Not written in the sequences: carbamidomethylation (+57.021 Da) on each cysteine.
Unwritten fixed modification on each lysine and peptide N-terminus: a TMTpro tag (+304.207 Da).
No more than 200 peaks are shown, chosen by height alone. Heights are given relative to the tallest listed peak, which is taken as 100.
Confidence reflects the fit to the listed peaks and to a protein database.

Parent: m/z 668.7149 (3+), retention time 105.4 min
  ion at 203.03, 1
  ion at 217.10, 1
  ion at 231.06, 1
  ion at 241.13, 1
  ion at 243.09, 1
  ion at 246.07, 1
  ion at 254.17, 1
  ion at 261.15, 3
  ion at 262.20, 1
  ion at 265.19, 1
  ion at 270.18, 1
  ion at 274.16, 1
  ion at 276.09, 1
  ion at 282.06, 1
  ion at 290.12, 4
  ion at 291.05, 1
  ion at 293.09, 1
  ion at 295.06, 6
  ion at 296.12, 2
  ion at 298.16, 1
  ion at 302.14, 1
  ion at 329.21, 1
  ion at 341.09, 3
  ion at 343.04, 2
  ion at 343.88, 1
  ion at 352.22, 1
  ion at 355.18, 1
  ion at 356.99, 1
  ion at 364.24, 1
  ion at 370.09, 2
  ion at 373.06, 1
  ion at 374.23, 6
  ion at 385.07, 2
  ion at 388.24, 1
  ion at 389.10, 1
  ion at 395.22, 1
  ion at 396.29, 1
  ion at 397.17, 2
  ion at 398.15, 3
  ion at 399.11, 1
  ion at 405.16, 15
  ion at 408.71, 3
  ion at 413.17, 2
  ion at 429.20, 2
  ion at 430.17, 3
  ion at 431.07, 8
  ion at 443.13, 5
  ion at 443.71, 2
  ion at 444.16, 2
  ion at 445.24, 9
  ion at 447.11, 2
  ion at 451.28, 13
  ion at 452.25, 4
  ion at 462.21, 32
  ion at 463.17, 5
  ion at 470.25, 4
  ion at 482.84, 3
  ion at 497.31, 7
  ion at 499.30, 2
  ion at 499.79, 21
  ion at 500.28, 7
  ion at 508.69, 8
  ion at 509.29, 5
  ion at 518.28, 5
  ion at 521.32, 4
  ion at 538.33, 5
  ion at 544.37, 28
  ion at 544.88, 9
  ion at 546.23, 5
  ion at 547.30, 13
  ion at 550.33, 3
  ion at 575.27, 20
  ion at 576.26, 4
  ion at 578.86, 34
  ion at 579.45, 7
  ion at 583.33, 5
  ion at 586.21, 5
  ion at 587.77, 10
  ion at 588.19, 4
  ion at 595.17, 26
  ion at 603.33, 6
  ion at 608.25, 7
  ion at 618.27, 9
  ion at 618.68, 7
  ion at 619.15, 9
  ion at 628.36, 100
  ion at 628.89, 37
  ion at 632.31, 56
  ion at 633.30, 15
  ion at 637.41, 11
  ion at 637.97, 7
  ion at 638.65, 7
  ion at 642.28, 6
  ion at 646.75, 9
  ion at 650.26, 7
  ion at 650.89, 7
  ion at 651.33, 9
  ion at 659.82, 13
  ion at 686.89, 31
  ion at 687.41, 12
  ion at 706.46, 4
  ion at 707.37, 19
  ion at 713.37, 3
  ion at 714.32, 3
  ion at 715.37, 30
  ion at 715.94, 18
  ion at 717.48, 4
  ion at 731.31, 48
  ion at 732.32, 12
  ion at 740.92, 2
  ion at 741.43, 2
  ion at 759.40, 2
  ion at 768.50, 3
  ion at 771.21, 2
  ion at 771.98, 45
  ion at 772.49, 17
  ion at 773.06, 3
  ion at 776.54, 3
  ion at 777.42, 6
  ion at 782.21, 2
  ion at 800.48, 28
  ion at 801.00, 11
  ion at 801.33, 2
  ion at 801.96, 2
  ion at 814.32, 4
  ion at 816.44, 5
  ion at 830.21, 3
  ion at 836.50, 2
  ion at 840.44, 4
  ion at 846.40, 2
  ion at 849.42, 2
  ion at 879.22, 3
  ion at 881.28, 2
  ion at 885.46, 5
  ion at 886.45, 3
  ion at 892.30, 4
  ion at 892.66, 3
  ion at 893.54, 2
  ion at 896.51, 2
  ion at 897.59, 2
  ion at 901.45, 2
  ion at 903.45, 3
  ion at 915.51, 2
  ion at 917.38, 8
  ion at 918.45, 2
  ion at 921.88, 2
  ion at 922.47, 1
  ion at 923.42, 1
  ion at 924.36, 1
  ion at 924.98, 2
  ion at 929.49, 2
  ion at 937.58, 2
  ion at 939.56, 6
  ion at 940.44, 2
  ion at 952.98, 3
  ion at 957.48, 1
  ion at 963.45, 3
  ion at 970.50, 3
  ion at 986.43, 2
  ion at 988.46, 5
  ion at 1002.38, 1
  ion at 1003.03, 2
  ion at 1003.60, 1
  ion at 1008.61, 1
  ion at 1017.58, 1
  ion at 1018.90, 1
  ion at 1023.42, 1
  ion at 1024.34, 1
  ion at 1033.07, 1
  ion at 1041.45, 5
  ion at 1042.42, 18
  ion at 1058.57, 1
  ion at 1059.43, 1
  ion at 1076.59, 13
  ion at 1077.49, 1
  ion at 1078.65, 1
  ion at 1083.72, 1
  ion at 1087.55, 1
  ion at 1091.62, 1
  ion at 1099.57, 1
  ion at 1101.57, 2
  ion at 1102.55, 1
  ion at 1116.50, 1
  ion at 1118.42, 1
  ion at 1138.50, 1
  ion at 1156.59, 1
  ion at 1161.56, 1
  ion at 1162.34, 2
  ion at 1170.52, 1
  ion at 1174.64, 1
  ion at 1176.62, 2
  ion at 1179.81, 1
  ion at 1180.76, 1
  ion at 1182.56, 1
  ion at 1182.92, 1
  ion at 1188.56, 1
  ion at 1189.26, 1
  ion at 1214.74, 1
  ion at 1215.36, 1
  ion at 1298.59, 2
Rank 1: EAVLVSLASVVGIGDDR
Probability correct: 99%
Alternative assignments: none in contention
PTMs: only the fixed ones; Elemental formula: C81[13C]7H151N21[15N]2O29; Precursor error: +0.3 ppm; Backbone bonds with an ion: 12 of 16; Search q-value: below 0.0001; Protein: GPP34 family phosphoprotein (KY5_7595c, A0A291QMC8); Protein positions: 136-152; Organism: Streptomyces formicae; Stretches of unproven order: E1-L4, D16-R17
Peak identities:
| m/z | ion |
|---|---|
| 628.36 | b_10-H2O 2+ |
| 632.31 | y_6 |
| 731.31 | y_7 |
| 771.98 | b_13 2+ |
| 578.86 | b_9-H2O 2+ |
| 462.21 | y_4 |
| 686.89 | b_11 2+ |
| 715.37 | b_12 2+ |
| 544.37 | b_8 2+ |
| 800.48 | b_14 2+ |
| 595.17 | y_12 2+ |
| 575.27 | y_5 |
| 405.16 | y_3 |
| 633.30 | y_6 iso1 |
| 732.32 | y_7 iso1 |
| 637.41 | b_10 2+ |
| 587.77 | b_9 2+ |
| 445.24 | y_4-NH3 |
| 917.38 | y_9 |
| 988.46 | y_10 |
| 816.44 | b_5 |
| 463.17 | y_4 iso1 |
| 290.12 | y_2 |
| 717.48 | b_4 |
| 714.32 | y_7-NH3 |
| 903.45 | b_6 |
| 713.37 | y_7-H2O |
| 918.45 | y_9 iso1 |

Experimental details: Taxonomy: Streptomyces formicae. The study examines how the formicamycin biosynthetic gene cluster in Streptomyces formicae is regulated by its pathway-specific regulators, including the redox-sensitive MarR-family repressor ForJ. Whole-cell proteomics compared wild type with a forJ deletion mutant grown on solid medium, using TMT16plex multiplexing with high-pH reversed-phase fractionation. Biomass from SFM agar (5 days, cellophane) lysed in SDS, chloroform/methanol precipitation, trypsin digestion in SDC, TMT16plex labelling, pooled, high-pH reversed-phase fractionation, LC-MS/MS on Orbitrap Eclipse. Protease for the digest: trypsin. MS2 spectra: CID, acquired on Orbitrap Eclipse. The fragment scans are low resolution (about ±0.5 m/z).